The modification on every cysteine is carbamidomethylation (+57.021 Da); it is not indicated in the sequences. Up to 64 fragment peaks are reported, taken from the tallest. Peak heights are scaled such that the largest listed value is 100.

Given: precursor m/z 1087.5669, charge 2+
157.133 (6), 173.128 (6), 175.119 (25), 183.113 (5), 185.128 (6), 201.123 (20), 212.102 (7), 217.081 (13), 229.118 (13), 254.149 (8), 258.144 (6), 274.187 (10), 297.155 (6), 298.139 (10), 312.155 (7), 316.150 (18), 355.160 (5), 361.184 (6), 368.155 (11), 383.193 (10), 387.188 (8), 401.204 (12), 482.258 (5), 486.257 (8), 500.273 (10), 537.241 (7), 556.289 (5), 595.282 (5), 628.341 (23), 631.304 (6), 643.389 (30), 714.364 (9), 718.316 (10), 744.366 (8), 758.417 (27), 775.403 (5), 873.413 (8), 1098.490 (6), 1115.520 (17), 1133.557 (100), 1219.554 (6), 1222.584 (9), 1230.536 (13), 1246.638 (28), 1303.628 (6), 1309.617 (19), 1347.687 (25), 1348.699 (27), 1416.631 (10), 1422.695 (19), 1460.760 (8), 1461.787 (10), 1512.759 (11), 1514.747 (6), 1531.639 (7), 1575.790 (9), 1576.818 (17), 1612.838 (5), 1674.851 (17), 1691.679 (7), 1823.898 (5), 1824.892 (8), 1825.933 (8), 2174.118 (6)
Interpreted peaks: 157.13: a_2; 173.13: internal-IS-CO; 175.12: y_1; 183.11: internal-IS-H2O; 185.13: b_2; 201.12: internal-IS; 217.08: internal-SE; 229.12: internal-EV; 254.15: b_3-H2O; 298.14: internal-SEV-H2O; 316.15: internal-SEV; 383.19: b_4-H2O; 401.20: b_4; 482.26: b_5-H2O; 500.27: b_5; 643.39: y_5; 714.36: b_7; 758.42: y_6; 1133.56: y_9; 1246.64: y_10; 1347.69: y_11; 1348.70: y_11 13C; 1460.76: y_12; 1575.79: y_13; 1674.85: y_14; 2174.12: prec
ID: AISEVVDITLPYDDLNQIR
Confidence: 99%
Could also be: none close
PTMs: none | Molecular formula: C96H156N24O33 | Monoisotopic mass: 2173.1267 Da | Error: -3.4 ppm | Backbone bonds with an ion: 11 of 18 | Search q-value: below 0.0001

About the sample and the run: Sample origin: Schistosoma mansoni. Sample details: material: male posterior third (back end); time: adult, 45 days after mouse infection; sex: male. Digestion enzyme: trypsin.